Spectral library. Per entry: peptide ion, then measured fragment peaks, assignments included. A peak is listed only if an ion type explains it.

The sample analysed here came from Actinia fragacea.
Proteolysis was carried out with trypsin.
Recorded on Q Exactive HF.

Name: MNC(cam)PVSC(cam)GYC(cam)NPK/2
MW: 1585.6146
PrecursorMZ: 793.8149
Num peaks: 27
104.053 23 M immonium
129.102 25 y1-H2O
133.043 56 C(cam) immonium
136.076 8 Y immonium
147.112 17 y1
169.133 21 internal-PV-CO
197.127 8 internal-PV
218.058 10 internal-C(cam)G
244.165 17 y2
246.090 57 b2
258.091 7 internal-C(cam)P
275.080 13 internal-NC(cam)
284.159 8 internal-PVS
357.158 29 internal-C(cam)PV
378.125 16 a3
389.095 11 b3-NH3
406.120 56 b3
518.237 17 y4
591.257 21 y10++
662.260 9 y11-H2O++
671.267 10 y11++
671.769 13 y11++ M+1
738.318 32 y6
898.350 25 y7
985.384 86 y8
1084.445 27 y9
1181.503 100 y10
Reliability: 0.99

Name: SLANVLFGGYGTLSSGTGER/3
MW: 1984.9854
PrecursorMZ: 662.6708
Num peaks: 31
102.055 16 E immonium
120.081 47 F immonium
136.075 51 Y immonium
158.092 18 y1-NH3
173.128 62 a2
175.118 28 y1
183.112 20 b2-H2O
186.087 36 internal-AN
186.123 7 internal-NV-CO
201.123 55 b2
214.118 9 internal-NV
215.138 8 internal-TL
233.164 12 internal-LF-CO
261.159 7 internal-LF
262.118 7 internal-FGG
285.154 11 internal-ANV
299.170 8 internal-LAN
369.176 10 b4-NH3
386.202 9 b4
468.243 11 b5-NH3
485.271 13 b5
519.251 24 y5
606.282 38 y6
675.299 10 y7-H2O
693.313 100 y7
806.399 25 y8
907.447 10 y9
946.456 11 y10-H2O
964.465 18 y10
1223.567 10 y13-H2O
1241.571 8 y13
Reliability: 0.99

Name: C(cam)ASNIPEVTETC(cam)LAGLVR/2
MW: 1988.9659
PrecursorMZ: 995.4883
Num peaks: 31
102.055 2 E immonium
133.042 5 a1
175.118 6 y1
202.081 4 internal-SN
204.079 3 a2
227.102 2 internal-PE
228.133 2 internal-NI
232.074 10 b2
315.165 2 internal-SNI
319.106 6 b3
326.170 2 internal-PEV
386.202 2 internal-ASNI
405.152 3 a4
415.139 8 b4-H2O
416.119 2 b4-NH3
433.148 16 b4
515.328 2 y5
518.237 10 a5
528.222 4 b5-H2O
529.206 10 b5-NH3
546.232 18 b5
722.872 4 y13++
788.438 2 y7
889.486 4 y8
1018.530 3 y9
1119.585 11 y10
1218.640 5 y11
1347.680 3 y12
1426.725 2 y13-H2O
1444.742 100 y13
1557.826 3 y14
Reliability: 0.99